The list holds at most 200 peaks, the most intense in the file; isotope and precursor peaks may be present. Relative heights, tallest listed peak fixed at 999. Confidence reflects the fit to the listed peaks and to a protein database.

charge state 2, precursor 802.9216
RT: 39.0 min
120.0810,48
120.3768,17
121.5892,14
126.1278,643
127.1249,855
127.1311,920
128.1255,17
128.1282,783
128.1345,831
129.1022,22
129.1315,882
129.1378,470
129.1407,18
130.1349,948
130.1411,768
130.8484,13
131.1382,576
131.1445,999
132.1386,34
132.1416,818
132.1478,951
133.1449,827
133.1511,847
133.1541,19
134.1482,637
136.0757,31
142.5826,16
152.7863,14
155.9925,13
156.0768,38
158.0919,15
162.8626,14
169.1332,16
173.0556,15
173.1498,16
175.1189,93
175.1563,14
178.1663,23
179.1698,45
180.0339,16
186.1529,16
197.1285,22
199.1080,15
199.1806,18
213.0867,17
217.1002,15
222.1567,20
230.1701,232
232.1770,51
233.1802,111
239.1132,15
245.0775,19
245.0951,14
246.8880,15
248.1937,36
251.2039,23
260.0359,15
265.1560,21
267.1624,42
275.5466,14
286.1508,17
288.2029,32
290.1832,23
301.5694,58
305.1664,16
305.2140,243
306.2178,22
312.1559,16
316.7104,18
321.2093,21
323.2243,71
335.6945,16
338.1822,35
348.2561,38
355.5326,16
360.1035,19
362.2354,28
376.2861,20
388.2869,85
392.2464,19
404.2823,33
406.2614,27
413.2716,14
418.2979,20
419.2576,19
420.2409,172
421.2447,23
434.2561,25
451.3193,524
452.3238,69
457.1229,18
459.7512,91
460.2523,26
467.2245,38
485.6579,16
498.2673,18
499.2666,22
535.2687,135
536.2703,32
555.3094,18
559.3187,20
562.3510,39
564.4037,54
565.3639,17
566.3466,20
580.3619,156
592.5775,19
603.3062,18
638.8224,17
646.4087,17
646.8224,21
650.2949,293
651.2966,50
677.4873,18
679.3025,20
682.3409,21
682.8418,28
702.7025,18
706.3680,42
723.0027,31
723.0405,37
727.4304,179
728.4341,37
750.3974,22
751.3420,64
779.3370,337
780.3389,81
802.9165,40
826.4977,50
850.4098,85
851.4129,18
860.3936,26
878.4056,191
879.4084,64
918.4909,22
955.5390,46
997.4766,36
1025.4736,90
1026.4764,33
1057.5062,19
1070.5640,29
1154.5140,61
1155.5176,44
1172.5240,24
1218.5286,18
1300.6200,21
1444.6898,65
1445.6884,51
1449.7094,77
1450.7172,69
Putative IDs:
  (tmtpro)-DDDEVFEK(tmtpro) (99%)
Mods: a TMTpro tag on the N-terminus and a TMTpro tag on K8 | Molecular formula: C58[13C]14H111N11[15N]4O25 | Error: +3.7 ppm | Matched intensity: 85% | Bond coverage: 7 of 7 | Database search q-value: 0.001 | Observed mass: 1603.829 Da
Fragment annotation:
m/z 131.14: reporter
m/z 132.15: reporter
m/z 130.13: reporter
m/z 127.13: reporter
m/z 129.13: reporter
m/z 127.12: reporter
m/z 133.15: reporter
m/z 128.13: reporter
m/z 133.14: reporter
m/z 132.14: reporter
m/z 128.13: reporter
m/z 130.14: reporter
m/z 126.13: reporter
m/z 134.15: reporter
m/z 131.14: reporter
m/z 451.32: y1+
m/z 129.14: reporter
m/z 779.34: b4+
m/z 650.29: b3+
m/z 305.21: cleaved tag
m/z 878.41: b5+
m/z 727.43: y3+
m/z 420.24: b1+
m/z 580.36: y2+
m/z 535.27: b2+
m/z 1025.47: b6+
m/z 850.41: a5+
m/z 780.34: b4+ isotope
m/z 452.32: y1+ isotope
m/z 879.41: b5+ isotope
m/z 751.34: a4+
m/z 1154.51: b7+
m/z 651.30: b3+ isotope
m/z 826.50: y4+
m/z 120.08: immonium F
m/z 955.54: y5+
m/z 1155.52: b7+ isotope
m/z 802.92: prec++
m/z 562.35: y2-H2O+
m/z 728.43: y3+ isotope
m/z 997.48: a6+
m/z 132.14: reporter
m/z 1026.48: b6+ isotope
m/z 536.27: b2+ isotope
m/z 1070.56: y6+
m/z 860.39: b5-H2O+
m/z 421.24: b1+ isotope
m/z 306.22: cleaved tag isotope
m/z 133.15: reporter
m/z 245.08: internal-DE
m/z 360.10: internal-DDE
m/z 392.25: a1+
m/z 129.14: reporter
m/z 851.41: a5+ isotope
m/z 128.13: reporter

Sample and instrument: The origin of the sample is Rattus norvegicus. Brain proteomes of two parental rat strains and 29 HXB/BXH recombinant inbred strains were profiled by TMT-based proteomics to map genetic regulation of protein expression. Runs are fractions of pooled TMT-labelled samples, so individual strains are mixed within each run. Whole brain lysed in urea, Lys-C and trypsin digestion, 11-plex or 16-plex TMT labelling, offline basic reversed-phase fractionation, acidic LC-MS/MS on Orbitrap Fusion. The digestion used trypsin. Note that the data were acquired on Orbitrap Fusion with HCD fragmentation.